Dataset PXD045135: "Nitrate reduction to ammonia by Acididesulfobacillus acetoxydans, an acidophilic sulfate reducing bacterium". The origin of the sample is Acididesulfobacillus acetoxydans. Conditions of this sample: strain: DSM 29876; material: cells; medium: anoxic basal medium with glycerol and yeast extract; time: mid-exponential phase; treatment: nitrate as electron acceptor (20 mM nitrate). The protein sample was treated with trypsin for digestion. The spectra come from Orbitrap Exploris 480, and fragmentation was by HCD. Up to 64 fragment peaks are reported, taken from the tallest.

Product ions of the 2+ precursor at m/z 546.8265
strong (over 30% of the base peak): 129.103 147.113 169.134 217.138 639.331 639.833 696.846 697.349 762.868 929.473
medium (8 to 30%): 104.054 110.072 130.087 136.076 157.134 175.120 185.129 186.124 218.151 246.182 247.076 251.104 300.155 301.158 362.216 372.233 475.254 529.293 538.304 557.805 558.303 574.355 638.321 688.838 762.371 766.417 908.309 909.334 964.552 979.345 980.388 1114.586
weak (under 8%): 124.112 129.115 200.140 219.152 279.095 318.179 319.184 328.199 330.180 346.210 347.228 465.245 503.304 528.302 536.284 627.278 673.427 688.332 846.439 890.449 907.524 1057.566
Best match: KGAYVAGVSLK
Confidence: 90%
Precursor error: +4.2 ppm
Intensity explained: 21%
Source protein: FCD domain protein (DEACI_0522, A0A8S0W1U0)
Organism: Acididesulfobacillus acetoxydans
Observed mass: 1091.638 Da
Order not fixed by the main ion series: A3-Y4, A6-V8, S9-L10
Ion assignments:
* 129.103 = y1-18
* 130.087 = y1-17
* 136.076 = Y immonium
* 147.113 = y1
* 186.124 = b2
* 347.228 = y3
* 538.304 = parent-17^2
* 574.355 = y6
* 673.427 = y7
* 907.524 = y9
* 964.552 = y10
Another precursor seems to contribute: LMDYGKYKYEQAK, charge 3, m/z 546.28; its peaks: y2 218.151, y3 346.210, y4 475.254, y6 766.417, y7 929.473, y8 1057.566, y9 1114.586